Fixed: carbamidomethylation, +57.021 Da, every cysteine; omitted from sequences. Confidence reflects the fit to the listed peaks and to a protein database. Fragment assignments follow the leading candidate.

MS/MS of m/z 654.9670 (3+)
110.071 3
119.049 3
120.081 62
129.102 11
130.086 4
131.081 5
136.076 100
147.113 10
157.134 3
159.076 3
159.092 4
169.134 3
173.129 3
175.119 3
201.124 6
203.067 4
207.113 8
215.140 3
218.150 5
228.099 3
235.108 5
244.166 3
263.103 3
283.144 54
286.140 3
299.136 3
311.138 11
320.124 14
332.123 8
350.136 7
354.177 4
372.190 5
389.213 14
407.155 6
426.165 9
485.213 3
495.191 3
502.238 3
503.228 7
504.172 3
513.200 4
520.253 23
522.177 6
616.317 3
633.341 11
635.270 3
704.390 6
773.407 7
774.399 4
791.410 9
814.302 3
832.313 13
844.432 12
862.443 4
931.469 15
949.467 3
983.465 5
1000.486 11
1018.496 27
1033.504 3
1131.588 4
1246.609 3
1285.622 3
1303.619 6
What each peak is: nothing assigned
Call: no confident match

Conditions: The study's record names Homo sapiens and Mus musculus. The sample: strain: C57BL/6; material: cerebellum; genotype: wild type; extract: whole tissue lysate (8 M urea); method: Orbitrap Exploris 480. Proteins were cut into peptides with trypsin. The peptide ions were fragmented by HCD.